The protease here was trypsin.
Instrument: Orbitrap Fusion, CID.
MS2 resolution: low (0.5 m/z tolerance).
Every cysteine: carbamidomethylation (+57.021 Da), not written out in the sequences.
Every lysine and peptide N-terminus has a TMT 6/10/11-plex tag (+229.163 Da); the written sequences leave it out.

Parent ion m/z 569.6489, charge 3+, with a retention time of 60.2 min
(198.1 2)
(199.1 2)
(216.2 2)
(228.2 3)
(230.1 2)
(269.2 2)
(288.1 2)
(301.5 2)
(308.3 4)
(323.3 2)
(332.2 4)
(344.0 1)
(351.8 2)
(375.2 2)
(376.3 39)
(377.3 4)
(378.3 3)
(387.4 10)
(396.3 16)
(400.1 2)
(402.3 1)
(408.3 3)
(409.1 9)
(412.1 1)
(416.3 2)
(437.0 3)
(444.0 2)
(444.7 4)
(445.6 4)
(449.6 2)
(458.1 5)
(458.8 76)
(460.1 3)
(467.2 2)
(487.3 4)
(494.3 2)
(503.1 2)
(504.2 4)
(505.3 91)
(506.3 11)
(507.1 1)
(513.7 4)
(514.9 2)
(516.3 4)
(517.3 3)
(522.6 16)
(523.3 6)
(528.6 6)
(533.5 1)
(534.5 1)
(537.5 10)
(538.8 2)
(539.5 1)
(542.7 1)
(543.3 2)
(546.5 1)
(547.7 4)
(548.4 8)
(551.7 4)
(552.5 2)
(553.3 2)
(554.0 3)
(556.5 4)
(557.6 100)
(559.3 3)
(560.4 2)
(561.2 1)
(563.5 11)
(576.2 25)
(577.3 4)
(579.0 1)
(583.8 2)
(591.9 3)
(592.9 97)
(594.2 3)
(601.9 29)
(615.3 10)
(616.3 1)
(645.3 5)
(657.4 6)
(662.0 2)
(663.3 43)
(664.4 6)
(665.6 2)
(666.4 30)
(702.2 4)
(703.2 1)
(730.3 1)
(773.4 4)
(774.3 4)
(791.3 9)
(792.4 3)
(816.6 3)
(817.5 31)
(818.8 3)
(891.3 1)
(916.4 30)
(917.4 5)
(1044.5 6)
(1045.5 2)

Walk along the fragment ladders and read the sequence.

Neutral precursor mass: 1705.925 Da, from m/z 569.6489 at charge 3+.

y ions read from the C-terminal end; the starting point is water plus a proton (19.018):
y1 376.3: +357.3 = K(+229.16)
y2 505.3: +129.0 = E
y3 576.2: +70.9 = A
y4 663.3: +87.1 = S
y5 791.3: +128.0 = Q
The gap from the last y ion to the whole peptide (MH+) is 915.6, which corresponds to a gap, not read here

b ladder as read from the N-terminus, with a proton (1.007) as the base:
b(n) 516.3: +515.3 = a gap, not read here
b(n) 615.3: +99.0 = V
b(n) 702.2: +86.9 = S
b(n) 817.5: +115.3 = D
b(n) 916.4: +98.9 = V
b(n) 1044.5: +128.1 = Q

So far the sequence reads <515.3>VSDVQSAEK, with masses in place of the unread parts.

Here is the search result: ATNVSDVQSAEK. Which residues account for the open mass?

Gap 515.3 -> (tmt)-ATN (515.291)
Calculated mass 1705.925 Da; observed 1705.925 Da.

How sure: 0.99
What each peak is:
592.9	b10-H2O++
505.3	y2
458.8	b7++
663.3	y4
376.3	y1
817.5	b6
916.4	b7
666.4	b11++
601.9	b10++
576.2	y3
396.3	y5++
522.6	b8++
563.5	precursor-H2O+++
506.3	y2 iso1
615.3	b4
791.3	y5
409.1	b6++
664.4	y4 iso1
1044.5	b8
917.4	b7 iso1
645.3	y4-H2O
445.6	y6++
516.3	b3
377.3	y1 iso1
577.3	y3 iso1
487.3	y2-H2O
774.3	y5-NH3
773.4	y5-H2O
702.2	b5
792.4	y5 iso1
1045.5	b8 iso1
616.3	b4 iso1
703.2	b5 iso1